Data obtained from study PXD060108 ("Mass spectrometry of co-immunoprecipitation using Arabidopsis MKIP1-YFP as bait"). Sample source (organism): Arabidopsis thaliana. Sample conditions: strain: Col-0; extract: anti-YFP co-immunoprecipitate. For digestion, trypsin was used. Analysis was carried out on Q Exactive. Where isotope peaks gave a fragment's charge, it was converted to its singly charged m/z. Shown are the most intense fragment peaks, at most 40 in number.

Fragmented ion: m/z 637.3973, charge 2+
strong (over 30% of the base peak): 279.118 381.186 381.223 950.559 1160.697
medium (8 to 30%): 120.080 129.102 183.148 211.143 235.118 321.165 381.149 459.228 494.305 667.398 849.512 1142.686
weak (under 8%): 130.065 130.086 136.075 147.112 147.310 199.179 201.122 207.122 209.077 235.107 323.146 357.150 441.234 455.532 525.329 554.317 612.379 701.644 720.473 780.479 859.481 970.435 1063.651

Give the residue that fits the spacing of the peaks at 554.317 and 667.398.
The peaks are 113.081 apart, matching leucine or isoleucine (L/I) with residue mass 113.084.

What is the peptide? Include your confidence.
IPLTELLLPHK - 99%

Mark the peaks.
{"y1-18": 129.102, "y1-17": 130.086, "y1": 147.112, "a2": 183.148, "int(PH-28)": 207.122, "b2": 211.143, "int(PH)": 235.118, "y3": 381.223, "int(PLTE)": 441.234, "y4": 494.305, "b5": 554.317, "b6": 667.398, "y6": 720.473, "b7": 780.479, "y7": 849.512, "y8": 950.559, "y9": 1063.651, "y10-18": 1142.686, "y10": 1160.697}

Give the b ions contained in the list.
b2, b5, b6 and b7.

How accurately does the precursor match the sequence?
theoretical_mz=637.3976; error=-0.4 ppm.

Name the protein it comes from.
Protein TPLATE (TPLATE, F4J8D3), residues 910 to 920 (other genes whose proteins hold it: 1).

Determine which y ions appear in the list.
y1, y3, y4, y6, y7, y8, y9 and y10.